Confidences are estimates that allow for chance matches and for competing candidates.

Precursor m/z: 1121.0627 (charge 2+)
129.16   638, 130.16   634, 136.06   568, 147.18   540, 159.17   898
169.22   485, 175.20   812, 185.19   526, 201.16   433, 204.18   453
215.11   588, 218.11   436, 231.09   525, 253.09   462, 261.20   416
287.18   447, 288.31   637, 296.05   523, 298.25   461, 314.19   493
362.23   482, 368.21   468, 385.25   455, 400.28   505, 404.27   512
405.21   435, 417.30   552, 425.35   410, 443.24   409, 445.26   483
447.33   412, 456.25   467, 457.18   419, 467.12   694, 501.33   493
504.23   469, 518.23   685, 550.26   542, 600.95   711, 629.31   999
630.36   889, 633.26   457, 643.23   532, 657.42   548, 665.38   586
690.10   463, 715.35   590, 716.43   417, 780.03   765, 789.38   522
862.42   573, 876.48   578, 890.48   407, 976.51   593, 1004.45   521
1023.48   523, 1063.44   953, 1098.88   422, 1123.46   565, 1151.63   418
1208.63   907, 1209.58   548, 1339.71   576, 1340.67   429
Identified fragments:
- 175.20: y1
- 215.11: b2
- 288.31: y2
- 362.23: b3
- 789.38: b8 or y6
- 876.48: y7
- 1023.48: y8
- 1151.63: y9
- 1208.63: y10
- 1209.58: y10 isotope
- 1339.71: y11
- 1340.67: y11 isotope
Ranked matches: {"VDFLGEAGIMGQFSHHNIIR": "firm, 99%"}
Formula: C100H153N29O28S
Error: -2.3 ppm
Cleavages seen: 9 of 19
Protein's organism: Homo sapiens
Precursor neutral mass: 2240.111 Da
Order not shown by the fragments: V1-D2, L4-I9, S14-I18

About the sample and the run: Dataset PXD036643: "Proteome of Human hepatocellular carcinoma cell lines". The biological source of the sample is Homo sapiens. Cells lysed in T-PER with sonication, FASP trypsin digestion, high-pH reversed-phase tip fractionation into six fractions; nanoLC C18 80-min gradient on Orbitrap Fusion Lumos, DDA with HCD and ion-trap MS2. Recorded for this sample: run type: fraction series; strain: HCCLM3; material: cultured cells; health: hepatocellular carcinoma; medium: DMEM with 10% fetal bovine serum; extract: whole-cell lysate tryptic peptides, high-pH reversed-phase fractionated; fraction: 1. Digestion: trypsin. The method of fragmentation was HCD. Fragment tolerance: 0.5 m/z.